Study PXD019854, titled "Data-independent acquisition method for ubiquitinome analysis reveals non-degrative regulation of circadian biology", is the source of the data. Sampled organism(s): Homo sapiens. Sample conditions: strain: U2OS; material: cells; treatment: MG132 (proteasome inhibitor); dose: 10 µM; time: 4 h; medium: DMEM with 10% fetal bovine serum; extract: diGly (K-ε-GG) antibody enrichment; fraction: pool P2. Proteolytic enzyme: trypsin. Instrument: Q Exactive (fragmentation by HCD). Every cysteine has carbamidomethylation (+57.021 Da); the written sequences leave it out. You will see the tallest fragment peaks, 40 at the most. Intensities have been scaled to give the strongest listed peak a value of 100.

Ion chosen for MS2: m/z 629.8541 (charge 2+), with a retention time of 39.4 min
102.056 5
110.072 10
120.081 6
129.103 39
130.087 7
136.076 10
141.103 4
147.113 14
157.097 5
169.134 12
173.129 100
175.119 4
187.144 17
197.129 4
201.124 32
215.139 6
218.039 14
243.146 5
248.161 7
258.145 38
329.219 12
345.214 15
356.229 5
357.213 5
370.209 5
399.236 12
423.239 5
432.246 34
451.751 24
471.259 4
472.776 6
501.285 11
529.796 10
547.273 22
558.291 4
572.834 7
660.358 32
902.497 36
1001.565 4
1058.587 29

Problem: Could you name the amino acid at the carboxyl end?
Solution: It is lysine (K).

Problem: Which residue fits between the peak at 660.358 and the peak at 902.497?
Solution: With a residue mass of 242.138, lysine (K) with a diglycine remnant of ubiquitin matches the gap of 242.139.

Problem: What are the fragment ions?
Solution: {"173.129": "a2", "129.103": "y1-H2O", "258.145": "b3", "902.497": "y7", "432.246": "y4", "201.124": "b2", "660.358": "y6", "1058.587": "y9", "451.751": "y7(2+)", "547.273": "y5", "345.214": "y3", "147.113": "y1", "399.236": "internal GVK[+114.0429]", "329.219": "a4", "501.285": "y8(2+)", "529.796": "y9(2+)", "248.161": "y2", "130.087": "y1-NH3", "157.097": "internal GV", "356.229": "internal K[+114.0429]I", "357.213": "b4", "1001.565": "y8", "471.259": "internal K[+114.0429]ID", "558.291": "internal K[+114.0429]IDS"}

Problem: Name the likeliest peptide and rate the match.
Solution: SLGVK[+114.0429]IDSPTK (0.99)

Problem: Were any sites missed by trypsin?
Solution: None present.